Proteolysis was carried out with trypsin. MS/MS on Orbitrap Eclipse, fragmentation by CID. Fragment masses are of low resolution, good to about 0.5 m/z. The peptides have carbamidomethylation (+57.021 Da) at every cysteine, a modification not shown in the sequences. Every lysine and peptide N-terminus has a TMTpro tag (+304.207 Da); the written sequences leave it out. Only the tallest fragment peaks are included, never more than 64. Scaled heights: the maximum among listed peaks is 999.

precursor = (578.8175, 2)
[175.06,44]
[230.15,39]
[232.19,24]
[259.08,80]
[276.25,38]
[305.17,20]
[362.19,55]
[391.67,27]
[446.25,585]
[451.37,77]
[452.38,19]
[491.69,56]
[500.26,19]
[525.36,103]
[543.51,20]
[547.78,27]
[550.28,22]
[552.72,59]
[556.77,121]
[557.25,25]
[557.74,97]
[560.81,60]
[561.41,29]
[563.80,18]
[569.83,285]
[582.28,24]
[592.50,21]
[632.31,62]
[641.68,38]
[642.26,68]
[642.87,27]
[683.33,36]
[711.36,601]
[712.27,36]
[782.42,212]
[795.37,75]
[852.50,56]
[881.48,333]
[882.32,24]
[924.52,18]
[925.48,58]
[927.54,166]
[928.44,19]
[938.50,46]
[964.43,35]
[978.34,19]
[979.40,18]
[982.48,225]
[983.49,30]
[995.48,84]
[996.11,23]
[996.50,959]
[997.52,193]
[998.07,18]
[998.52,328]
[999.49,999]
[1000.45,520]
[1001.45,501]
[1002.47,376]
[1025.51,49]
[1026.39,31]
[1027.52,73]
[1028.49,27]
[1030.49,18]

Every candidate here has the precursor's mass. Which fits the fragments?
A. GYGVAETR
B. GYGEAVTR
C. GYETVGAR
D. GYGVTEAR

B.

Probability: 99%
Assignments:
175.06,y1
259.08,y2-NH3
276.25,y2
362.19,b1
446.25,y4
525.36,b2
557.25,y5-H2O
569.83,p-H2O++
582.28,b3
632.31,y6
683.33,a4
711.36,b4
712.27,b4 iso1
782.42,b5
795.37,y7
881.48,b6
882.32,b6 iso1
964.43,b7-H2O
982.48,b7
983.49,b7 iso1